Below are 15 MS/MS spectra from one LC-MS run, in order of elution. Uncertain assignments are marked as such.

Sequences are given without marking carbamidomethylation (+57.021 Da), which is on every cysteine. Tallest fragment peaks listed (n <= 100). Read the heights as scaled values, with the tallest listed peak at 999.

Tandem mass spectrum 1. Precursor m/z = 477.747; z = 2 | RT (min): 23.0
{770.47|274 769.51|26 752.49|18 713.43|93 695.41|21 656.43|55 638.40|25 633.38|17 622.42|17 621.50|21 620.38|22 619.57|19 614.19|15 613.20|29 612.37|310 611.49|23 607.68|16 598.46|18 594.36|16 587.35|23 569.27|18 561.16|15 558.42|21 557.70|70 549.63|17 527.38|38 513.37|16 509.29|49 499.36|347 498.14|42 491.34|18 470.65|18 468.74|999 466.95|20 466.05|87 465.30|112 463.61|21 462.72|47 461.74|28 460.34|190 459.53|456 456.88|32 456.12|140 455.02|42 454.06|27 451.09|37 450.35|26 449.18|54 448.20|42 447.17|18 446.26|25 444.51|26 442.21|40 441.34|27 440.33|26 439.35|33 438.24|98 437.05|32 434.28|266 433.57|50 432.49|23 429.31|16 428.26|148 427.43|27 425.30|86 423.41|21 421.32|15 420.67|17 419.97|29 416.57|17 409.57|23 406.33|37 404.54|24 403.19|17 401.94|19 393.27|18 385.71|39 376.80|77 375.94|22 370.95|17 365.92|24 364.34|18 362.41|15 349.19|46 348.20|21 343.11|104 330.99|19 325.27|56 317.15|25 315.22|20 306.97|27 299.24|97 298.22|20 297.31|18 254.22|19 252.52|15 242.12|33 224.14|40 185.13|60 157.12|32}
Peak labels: 299.24 (y2); 428.26 (y3); 499.36 (y4); 612.37 (y5); 713.43 (y6); 770.47 (y7); 434.28 (y8(2+)); 242.12 (b3); 343.11 (b4); 527.38 (b6); 656.43 (b7); 695.41 (y6-H2O); 425.30 (y8-H2O(2+)); 224.14 (b3-H2O); 325.27 (b4-H2O); 438.24 (b5-H2O); 509.29 (b6-H2O); 638.40 (b7-H2O); 157.12 (a2); 468.74 (prec-H2O(2+)); 429.31 (y3+i); 439.35 (b5-H2O+i); 613.20 (y5+i)
Call: SPGTLAENR[Label:13C(6)15N(4)] - 0.99
Explained intensity: 53%
Protein: SsrA-binding protein (smpB, A6QF90)
Species: Staphylococcus aureus
Observed mass: 953.479 Da

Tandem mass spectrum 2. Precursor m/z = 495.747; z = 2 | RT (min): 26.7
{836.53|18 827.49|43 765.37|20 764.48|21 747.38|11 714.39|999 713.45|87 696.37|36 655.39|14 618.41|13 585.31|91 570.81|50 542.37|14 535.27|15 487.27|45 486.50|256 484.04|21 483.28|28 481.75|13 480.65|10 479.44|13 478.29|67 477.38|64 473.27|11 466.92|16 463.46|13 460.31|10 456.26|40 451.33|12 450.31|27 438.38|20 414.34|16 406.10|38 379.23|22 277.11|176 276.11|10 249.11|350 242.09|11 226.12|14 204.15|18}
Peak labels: 456.26 (y4); 585.31 (y5); 714.39 (y6); 827.49 (y7); 277.11 (b2); 406.10 (b3); 535.27 (b4); 765.37 (b6); 438.38 (y4-H2O); 696.37 (y6-H2O); 249.11 (a2); 486.50 (prec-H2O(2+))
Call: YIEETEAK[Label:13C(6)15N(2)] - 0.99
Explained intensity: 76%
Protein: 2,3-bisphosphoglycerate-independent phosphoglycerate mutase (gpmI, P64269)
Species: Staphylococcus aureus
Observed mass: 989.479 Da

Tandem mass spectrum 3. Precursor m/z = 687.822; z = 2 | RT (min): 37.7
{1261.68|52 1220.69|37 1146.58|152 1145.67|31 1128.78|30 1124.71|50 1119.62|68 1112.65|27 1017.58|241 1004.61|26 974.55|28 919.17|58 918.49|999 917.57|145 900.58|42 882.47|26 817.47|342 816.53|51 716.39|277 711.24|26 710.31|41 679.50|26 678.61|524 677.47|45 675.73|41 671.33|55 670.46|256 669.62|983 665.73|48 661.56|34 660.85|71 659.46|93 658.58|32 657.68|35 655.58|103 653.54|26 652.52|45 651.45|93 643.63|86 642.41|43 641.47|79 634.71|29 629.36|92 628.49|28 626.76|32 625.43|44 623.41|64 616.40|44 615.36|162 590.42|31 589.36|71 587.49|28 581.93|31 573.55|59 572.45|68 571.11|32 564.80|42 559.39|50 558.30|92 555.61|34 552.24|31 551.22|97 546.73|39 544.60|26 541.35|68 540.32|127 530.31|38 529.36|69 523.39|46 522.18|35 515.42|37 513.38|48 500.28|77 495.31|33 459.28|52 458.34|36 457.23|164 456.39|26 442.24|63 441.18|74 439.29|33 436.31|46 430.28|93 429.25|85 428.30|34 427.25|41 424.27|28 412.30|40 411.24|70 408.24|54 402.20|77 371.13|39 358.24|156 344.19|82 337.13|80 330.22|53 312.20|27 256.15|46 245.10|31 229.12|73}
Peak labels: 256.15 (y2); 500.28 (y4); 629.36 (y5); 716.39 (y6); 817.47 (y7); 918.49 (y8); 1017.58 (y9); 1146.58 (y10); 1261.68 (y11); 229.12 (b2); 358.24 (b3); 457.23 (b4); 558.30 (b5); 659.46 (b6); 1004.61 (b9); 1119.62 (b10); 1220.69 (b11); 439.29 (b4-H2O); 540.32 (b5-H2O); 641.47 (b6-H2O); 330.22 (a3); 429.25 (a4); 678.61 (prec-H2O(2+)); 458.34 (b4+i); 642.41 (b6-H2O+i)
Call: IDEVTTSEEDTK[Label:13C(6)15N(2)] - 0.99
Explained intensity: 45%
Protein: Uncharacterized protein (NWMN_1278, A0A0H3K8J2)
Species: Staphylococcus aureus
Observed mass: 1373.629 Da

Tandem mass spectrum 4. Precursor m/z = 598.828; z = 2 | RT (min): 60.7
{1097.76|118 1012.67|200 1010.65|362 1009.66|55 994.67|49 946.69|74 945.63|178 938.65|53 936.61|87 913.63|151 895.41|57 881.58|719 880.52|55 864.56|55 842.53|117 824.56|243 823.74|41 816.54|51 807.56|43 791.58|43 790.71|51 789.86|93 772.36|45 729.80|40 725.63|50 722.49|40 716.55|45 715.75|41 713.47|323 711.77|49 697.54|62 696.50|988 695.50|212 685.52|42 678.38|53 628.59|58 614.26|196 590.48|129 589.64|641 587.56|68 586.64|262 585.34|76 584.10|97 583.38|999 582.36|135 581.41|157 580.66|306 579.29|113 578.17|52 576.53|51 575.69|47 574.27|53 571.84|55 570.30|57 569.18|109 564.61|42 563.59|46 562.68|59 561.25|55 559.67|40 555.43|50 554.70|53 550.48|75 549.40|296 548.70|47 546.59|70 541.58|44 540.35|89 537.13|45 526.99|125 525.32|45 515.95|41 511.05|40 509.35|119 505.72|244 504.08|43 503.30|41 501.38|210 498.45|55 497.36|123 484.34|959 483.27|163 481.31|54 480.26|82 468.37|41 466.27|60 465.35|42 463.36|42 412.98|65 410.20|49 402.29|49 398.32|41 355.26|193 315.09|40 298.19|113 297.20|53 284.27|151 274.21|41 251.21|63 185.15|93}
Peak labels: 185.15 (y1); 284.27 (y2); 484.34 (y4); 583.38 (y5); 696.50 (y6); 824.56 (y7); 881.58 (y8); 1010.65 (y9); 1097.76 (y10); 549.40 (y10(2+)); 501.38 (b5); 614.26 (b6); 713.47 (b7); 842.53 (b8); 913.63 (b9); 1012.67 (b10); 807.56 (y7-NH3); 864.56 (y8-NH3); 540.35 (y10-H2O(2+)); 298.19 (b3-H2O); 483.27 (b5-H2O); 695.50 (b7-H2O); 994.67 (b10-H2O); 355.26 (y3 or b4-H2O); 589.64 (prec-H2O(2+)); 697.54 (y6+i)
Call: VSEGQLVEAVR[Label:13C(6)15N(4)] - 0.99
Explained intensity: 59%
Protein: S-adenosylmethionine synthase (metK, A6QHX0)
Species: Staphylococcus aureus
Observed mass: 1195.641 Da

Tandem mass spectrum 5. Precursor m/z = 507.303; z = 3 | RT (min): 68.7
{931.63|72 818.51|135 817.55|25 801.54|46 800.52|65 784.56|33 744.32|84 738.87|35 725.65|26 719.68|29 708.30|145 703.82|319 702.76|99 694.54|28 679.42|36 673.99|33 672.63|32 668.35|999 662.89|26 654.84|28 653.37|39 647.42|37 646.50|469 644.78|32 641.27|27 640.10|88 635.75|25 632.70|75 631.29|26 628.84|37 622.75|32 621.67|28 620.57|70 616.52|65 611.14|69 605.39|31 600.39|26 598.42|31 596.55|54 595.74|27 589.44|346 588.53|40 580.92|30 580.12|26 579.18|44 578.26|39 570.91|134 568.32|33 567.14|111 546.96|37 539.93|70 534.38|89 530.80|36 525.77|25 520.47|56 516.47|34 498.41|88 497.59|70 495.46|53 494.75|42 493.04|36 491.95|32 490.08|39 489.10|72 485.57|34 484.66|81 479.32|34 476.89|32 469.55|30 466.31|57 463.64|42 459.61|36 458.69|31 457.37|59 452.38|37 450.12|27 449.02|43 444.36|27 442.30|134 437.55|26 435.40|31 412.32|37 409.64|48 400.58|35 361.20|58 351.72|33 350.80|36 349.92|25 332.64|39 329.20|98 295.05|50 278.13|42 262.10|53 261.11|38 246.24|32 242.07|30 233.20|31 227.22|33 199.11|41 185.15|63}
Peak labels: 329.20 (y3); 442.30 (y4); 589.44 (y5); 703.82 (y13(2+)); 818.51 (b8); 931.63 (b9); 640.10 (b12(2+)); 668.35 (y12(2+) or b13(2+))
Call: IAATK[Label:13C(6)15N(2)]PEVIFISGR[Label:13C(6)15N(4)] - 0.99
Explained intensity: 32%
Protein: Ferrichrome ABC transporter lipoprotein (NWMN_0705, A0A0H3KF36)
Species: Staphylococcus aureus
Observed mass: 1518.887 Da

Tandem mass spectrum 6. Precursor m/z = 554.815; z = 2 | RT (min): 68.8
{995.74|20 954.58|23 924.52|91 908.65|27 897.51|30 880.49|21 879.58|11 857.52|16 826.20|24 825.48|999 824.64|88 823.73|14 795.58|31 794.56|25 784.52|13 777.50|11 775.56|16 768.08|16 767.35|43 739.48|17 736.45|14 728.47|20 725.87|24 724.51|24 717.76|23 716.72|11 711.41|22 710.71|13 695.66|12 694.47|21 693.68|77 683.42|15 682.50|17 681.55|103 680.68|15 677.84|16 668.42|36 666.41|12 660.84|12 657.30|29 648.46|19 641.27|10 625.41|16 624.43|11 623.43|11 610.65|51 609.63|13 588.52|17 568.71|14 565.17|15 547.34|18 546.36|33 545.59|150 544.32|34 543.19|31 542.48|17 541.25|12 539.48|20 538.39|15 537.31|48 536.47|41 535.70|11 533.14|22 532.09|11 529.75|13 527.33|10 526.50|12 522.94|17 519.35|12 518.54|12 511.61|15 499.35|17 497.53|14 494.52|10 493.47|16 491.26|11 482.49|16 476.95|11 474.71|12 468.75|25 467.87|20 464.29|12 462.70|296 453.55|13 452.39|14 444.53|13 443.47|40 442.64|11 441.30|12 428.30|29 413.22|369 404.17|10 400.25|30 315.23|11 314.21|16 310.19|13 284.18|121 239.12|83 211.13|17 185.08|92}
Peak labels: 544.32 (y4); 657.30 (y5); 728.47 (y6); 825.48 (y7); 413.22 (y7(2+)); 462.70 (y8(2+)); 284.18 (b3); 795.58 (b8); 711.41 (y6-NH3); 537.31 (a6); 185.08 (y1 or b2); 924.52 (y8 or b9); 545.59 (prec-H2O(2+))
Call: IAVPALTEER[Label:13C(6)15N(4)] - 0.99
Explained intensity: 56%
Protein: Ribosome-recycling factor (frr, A6QGF9)
Species: Staphylococcus aureus
Observed mass: 1107.615 Da

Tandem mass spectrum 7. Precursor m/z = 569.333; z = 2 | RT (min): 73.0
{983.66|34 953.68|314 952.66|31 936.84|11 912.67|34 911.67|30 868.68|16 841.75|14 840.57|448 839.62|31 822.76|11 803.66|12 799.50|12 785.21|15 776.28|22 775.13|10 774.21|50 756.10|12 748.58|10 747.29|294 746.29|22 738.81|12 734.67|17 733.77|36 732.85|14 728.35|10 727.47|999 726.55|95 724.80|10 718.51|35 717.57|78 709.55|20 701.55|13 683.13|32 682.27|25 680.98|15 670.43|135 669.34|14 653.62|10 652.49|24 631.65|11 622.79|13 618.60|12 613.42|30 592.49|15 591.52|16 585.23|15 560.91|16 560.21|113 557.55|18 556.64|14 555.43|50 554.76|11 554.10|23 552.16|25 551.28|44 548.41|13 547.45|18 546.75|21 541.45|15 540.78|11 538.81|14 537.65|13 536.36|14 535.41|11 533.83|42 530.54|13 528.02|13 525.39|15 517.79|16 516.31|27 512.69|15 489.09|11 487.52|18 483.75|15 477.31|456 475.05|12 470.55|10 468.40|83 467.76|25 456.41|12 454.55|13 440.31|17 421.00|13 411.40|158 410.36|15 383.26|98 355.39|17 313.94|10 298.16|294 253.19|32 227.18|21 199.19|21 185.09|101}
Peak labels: 727.47 (y7); 840.57 (y8); 953.68 (y9); 477.31 (y9(2+)); 533.83 (y10(2+)); 185.09 (b2); 298.16 (b3); 411.40 (b4); 912.67 (b9); 983.66 (b10); 709.55 (y7-H2O); 383.26 (a4); 468.40 (y4 or b5); 670.43 (y6 or b7); 560.21 (prec-H2O(2+)); 728.35 (y7+i); 841.75 (y8+i)
Call: AILIGDSEIAK[Label:13C(6)15N(2)] - 0.99
Explained intensity: 65%
Protein: ABC transporter ATP-binding protein (NWMN_1303, A0A0H3KCP0)
Species: Staphylococcus aureus
Observed mass: 1136.651 Da

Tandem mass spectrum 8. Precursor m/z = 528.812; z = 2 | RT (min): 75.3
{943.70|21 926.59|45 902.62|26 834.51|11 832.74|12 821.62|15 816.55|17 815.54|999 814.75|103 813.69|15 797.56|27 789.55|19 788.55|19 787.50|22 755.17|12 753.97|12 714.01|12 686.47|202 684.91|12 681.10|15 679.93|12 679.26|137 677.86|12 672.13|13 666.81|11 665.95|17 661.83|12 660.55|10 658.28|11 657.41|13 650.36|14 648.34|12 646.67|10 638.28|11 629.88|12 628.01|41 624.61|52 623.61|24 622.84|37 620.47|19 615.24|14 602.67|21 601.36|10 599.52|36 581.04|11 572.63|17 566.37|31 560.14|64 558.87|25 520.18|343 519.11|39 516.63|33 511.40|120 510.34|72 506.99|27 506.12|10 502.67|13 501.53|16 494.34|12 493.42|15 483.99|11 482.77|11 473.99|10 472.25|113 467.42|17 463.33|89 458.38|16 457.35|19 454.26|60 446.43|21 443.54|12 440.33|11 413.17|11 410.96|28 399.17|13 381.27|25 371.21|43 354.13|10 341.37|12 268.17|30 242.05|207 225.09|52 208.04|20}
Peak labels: 268.17 (y2); 381.27 (y3); 599.52 (y5); 686.47 (y6); 815.54 (y7); 943.70 (y8); 472.25 (y8(2+)); 242.05 (b2); 371.21 (b3); 902.62 (b8); 510.34 (y4-H2O); 797.56 (y7-H2O); 926.59 (y8-NH3); 463.33 (y8-H2O(2+)); 225.09 (b2-NH3); 511.40 (y4-NH3 or b5-H2O); 520.18 (prec-H2O(2+)); 816.55 (y7+i)
Call: LQESAFLLK[Label:13C(6)15N(2)] - 0.99
Explained intensity: 64%
Observed mass: 1055.609 Da

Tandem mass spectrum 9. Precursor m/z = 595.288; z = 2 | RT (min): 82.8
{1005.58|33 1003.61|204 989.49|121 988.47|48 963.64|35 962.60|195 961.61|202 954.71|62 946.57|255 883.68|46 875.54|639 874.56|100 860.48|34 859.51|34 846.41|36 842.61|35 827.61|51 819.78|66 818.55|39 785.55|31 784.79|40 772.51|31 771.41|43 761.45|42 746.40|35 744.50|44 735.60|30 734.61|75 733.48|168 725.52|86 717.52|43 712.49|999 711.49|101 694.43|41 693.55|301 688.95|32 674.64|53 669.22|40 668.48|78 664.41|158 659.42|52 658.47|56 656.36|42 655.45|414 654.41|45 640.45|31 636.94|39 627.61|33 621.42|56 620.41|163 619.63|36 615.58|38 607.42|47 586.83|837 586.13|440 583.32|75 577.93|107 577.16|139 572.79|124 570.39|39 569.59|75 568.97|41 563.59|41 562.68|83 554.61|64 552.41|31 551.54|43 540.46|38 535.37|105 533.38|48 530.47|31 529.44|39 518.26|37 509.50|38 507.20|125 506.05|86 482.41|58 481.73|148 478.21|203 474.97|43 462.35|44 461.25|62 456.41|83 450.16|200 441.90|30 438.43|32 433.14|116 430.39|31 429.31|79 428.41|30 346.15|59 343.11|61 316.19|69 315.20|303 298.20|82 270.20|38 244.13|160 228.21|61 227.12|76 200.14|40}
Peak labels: 429.31 (y3); 655.45 (y5); 712.49 (y6); 875.54 (y7); 946.57 (y8); 1003.61 (y9); 244.13 (b2); 315.20 (b3); 478.21 (b4); 535.37 (b5); 761.45 (b7); 874.56 (b8); 1005.58 (b9); 298.20 (y2-H2O or b3-NH3); 586.13 (prec-H2O(2+)); 430.39 (y3+i); 656.36 (y5+i)
Call: WGAYGPELMR[Label:13C(6)15N(4)] - 0.99
Explained intensity: 39%
Protein: Proline--tRNA ligase (proS, A6QGG3)
Species: Staphylococcus aureus
Observed mass: 1188.561 Da

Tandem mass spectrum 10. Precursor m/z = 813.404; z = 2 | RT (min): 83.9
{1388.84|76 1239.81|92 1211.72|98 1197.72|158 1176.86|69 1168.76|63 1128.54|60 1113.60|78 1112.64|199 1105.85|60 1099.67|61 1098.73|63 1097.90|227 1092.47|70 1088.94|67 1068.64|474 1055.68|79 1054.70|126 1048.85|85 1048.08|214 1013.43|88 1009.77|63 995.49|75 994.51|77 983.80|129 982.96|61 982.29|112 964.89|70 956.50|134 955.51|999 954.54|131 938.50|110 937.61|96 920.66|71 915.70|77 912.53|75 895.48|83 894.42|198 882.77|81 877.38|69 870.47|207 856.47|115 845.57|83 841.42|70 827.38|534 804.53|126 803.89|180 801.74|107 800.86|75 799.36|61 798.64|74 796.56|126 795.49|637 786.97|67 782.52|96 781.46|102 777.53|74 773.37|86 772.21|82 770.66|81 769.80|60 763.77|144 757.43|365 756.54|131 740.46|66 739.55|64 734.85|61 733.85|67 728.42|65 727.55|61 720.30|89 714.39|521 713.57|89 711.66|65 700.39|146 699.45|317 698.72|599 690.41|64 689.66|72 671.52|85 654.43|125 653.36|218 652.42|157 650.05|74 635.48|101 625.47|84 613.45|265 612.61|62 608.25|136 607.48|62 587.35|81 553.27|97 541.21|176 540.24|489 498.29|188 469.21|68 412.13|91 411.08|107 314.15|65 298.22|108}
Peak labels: 314.15 (y2); 498.29 (y4); 613.45 (y5); 714.39 (y6); 827.38 (y7); 955.51 (y8); 1068.64 (y9); 1197.72 (y10); 799.36 (b8); 912.53 (b9); 1013.43 (b10); 1128.54 (b11); 938.50 (y8-NH3); 411.08 (b5-H2O); 540.24 (b6-H2O); 653.36 (b7-H2O); 781.46 (b8-H2O); 894.42 (b9-H2O); 804.53 (prec-H2O(2+)); 895.48 (b9-H2O+i); 956.50 (y8+i)
Call: EGAGNEIQLTDAIER[Label:13C(6)15N(4)] - 0.99
Explained intensity: 36%
Protein: UTP--glucose-1-phosphate uridylyltransferase (gtaB, Q99RD4)
Species: Staphylococcus aureus
Observed mass: 1624.793 Da

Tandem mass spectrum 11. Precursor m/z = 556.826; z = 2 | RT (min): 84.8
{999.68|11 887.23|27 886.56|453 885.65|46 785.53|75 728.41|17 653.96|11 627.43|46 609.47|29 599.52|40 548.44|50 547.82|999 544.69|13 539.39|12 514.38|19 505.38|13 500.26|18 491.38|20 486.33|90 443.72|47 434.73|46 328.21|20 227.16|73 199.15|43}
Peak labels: 486.33 (y4); 785.53 (y7); 886.56 (y8); 443.72 (y8(2+)); 227.16 (b2); 514.38 (b5); 627.43 (b6); 434.73 (y8-H2O(2+)); 609.47 (b6-H2O); 199.15 (a2); 547.82 (prec-H2O(2+))
Call: ILTGEIPSFK[Label:13C(6)15N(2)] - 0.99
Explained intensity: 87%
Protein: Hit-family protein involved in cell-cycle regulation (NWMN_1729, A0A0H3K8Y9)
Species: Staphylococcus aureus
Observed mass: 1111.637 Da

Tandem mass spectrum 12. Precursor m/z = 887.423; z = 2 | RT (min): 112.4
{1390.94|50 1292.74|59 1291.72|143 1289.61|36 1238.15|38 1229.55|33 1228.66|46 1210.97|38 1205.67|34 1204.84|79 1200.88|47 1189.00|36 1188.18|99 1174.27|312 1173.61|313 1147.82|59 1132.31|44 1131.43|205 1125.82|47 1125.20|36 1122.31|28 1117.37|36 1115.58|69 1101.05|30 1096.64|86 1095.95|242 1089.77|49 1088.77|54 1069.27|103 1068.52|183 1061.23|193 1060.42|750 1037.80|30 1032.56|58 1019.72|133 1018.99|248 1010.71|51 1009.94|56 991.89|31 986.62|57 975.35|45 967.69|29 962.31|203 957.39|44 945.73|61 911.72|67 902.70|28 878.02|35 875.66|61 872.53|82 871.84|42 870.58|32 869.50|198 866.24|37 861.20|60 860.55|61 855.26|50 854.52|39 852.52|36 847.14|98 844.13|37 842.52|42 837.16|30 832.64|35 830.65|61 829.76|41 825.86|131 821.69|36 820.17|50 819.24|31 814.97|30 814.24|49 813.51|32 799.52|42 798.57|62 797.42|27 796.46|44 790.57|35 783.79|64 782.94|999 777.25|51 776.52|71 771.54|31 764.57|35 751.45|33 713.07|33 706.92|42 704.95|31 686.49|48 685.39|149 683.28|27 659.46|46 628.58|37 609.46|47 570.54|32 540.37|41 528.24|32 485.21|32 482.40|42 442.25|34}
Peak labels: 485.21 (y4); 872.53 (y9); 1115.58 (y11); 1228.66 (y12); 659.46 (b6); 1117.37 (b11); 1289.61 (b13); 528.24 (b5-H2O); 1229.55 (y12+i)
Call: DIMSVIENGGTTAQSDK[Label:13C(6)15N(2)] - 0.30; alternatively DLMSVIENGGTTAQSDK[Label:13C(6)15N(2)] - 0.30; alternatively another sequence or form - 0.40
Observed mass: 1772.831 Da

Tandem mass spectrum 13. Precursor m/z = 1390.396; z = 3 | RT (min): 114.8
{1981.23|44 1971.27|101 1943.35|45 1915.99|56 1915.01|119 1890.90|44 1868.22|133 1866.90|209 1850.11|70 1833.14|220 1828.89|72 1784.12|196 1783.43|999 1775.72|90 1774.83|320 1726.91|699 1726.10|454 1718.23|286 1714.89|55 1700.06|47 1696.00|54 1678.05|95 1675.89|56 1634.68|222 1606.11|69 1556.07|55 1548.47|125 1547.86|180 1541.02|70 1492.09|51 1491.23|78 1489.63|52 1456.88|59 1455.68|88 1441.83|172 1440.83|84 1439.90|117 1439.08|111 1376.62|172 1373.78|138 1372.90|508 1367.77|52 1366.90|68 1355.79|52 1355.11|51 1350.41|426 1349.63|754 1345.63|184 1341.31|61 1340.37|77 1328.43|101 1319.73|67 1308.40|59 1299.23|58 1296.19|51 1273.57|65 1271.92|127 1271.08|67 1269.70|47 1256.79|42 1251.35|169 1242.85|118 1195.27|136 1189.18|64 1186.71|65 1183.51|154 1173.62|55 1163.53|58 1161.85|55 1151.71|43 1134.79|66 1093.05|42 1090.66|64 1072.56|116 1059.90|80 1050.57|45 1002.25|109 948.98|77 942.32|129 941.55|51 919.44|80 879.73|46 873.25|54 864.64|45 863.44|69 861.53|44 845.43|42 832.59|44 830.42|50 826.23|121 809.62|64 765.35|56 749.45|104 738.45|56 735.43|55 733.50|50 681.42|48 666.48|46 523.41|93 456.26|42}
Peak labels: 456.26 (y4); 826.23 (y7); 941.55 (y8); 1439.90 (y13); 1866.90 (y17); 1002.25 (y18(2+)); 1251.35 (y23(2+)); 1349.63 (y25(2+)); 1547.86 (y29(2+)); 1726.10 (y33(2+)); 681.42 (y6-NH3); 1455.68 (b14-NH3); 942.32 (b9-H2O or b18(2+)); 1440.83 (y13+i); 1456.88 (b14-NH3+i)
Call: QTIYVNPSGDNVIAPVLTGNLK[Label:13C(6)15N(2)]PNTDSNALIDQQNTSIK[Label:13C(6)15N(2)] - 0.85; alternatively another sequence or form - 0.15
Explained intensity: 22%
Protein: Clumping factor A (clfA, Q53653)
Species: Staphylococcus aureus
Observed mass: 4168.166 Da

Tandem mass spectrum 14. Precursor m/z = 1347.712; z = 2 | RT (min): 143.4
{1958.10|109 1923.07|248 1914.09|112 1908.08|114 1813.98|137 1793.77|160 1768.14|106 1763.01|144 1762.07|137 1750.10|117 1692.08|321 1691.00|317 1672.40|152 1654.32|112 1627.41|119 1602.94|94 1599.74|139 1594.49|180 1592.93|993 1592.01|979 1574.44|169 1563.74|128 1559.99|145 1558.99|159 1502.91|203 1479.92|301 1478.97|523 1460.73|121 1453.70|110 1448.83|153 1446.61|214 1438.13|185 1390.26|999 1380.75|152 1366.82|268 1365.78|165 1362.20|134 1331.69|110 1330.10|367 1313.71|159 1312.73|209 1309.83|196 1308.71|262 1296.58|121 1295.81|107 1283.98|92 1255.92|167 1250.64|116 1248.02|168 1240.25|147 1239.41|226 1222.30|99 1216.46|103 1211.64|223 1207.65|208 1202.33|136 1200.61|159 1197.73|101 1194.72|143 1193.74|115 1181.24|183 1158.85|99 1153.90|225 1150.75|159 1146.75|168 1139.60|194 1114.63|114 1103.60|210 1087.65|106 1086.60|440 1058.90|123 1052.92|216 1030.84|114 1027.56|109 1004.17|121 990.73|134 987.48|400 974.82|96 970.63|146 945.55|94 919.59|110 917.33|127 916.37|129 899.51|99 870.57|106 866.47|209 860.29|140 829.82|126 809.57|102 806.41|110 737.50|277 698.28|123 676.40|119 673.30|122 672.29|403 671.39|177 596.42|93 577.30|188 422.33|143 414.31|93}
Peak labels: 422.33 (y4); 737.50 (y7); 866.47 (y8); 1193.74 (y11); 1308.71 (y12); 1365.78 (y13); 1478.97 (y14); 1592.01 (y15); 1691.00 (y16); 1762.07 (y17); 1153.90 (y22(2+)); 1283.98 (y24(2+)); 1103.60 (b10); 1958.10 (b18); 671.39 (b6-H2O); 672.29 (b6-NH3); 987.48 (b9-NH3); 1086.60 (b10-NH3); 1312.73 (b12-NH3); 1599.74 (b15-NH3); 673.30 (b6-NH3+i); 1087.65 (b10-NH3+i); 1309.83 (y12+i); 1313.71 (b12-NH3+i); 1479.92 (y14+i); 1592.93 (y15+i); 1692.08 (y16+i); 1763.01 (y17+i)
Call: QFIGNEPFAVLLGDDIVESEVPAVK[Label:13C(6)15N(2)] - 0.99
Explained intensity: 41%
Protein: UTP--glucose-1-phosphate uridylyltransferase (gtaB, Q99RD4)
Species: Staphylococcus aureus
Observed mass: 2693.409 Da

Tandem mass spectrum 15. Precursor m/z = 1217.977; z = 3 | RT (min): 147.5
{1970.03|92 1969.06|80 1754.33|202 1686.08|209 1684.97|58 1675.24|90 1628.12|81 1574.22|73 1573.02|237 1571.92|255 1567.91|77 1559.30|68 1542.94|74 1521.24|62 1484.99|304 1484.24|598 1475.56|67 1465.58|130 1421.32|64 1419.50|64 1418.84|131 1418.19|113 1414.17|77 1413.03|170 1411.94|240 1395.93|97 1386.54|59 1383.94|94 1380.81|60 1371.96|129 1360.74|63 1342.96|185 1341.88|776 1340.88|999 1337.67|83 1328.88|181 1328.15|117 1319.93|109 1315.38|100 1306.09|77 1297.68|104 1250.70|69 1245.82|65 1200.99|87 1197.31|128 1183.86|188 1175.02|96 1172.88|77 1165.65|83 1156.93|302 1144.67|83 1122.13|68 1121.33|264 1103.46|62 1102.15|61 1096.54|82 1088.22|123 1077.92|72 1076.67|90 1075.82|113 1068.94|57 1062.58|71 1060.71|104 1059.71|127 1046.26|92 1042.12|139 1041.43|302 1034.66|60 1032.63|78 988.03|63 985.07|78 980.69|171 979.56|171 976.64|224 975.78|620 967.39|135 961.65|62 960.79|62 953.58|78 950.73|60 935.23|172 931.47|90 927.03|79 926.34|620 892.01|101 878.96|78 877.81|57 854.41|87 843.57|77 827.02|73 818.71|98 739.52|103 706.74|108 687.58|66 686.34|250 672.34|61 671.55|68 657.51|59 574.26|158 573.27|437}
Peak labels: 818.71 (y8); 931.47 (y9); 1059.71 (y10); 1172.88 (y11); 1340.88 (y13); 1411.94 (y14); 706.74 (y14(2+)); 1571.92 (y15); 1684.97 (y16); 1328.15 (y25(2+)); 1484.24 (y28(2+)); 573.27 (b5); 686.34 (b6); 827.02 (b15(2+)); 935.23 (b17(2+)); 1041.43 (b19(2+)); 1121.33 (b20(2+)); 1156.93 (b21(2+)); 1418.19 (b26(2+)); 979.56 (b9-H2O); 975.78 (b18-H2O(2+)); 574.26 (b5+i); 1060.71 (y10+i); 1341.88 (y13+i); 1413.03 (y14+i); 1573.02 (y15+i)
Call: [Delta:H(2)C(2)]-DFVNALPTLPDSKEVESVICAPAIQLDALTTAVK - 0.30; alternatively another sequence or form - 0.70
Observed mass: 3650.909 Da

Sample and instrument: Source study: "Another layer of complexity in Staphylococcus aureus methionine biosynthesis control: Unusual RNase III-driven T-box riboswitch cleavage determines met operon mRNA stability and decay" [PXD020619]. This sample is of Staphylococcus aureus subsp. aureus str. Newman origin. The peptides come from proteins digested with trypsin. Fragmentation was done with CID. Fragment tolerance: 0.5 m/z.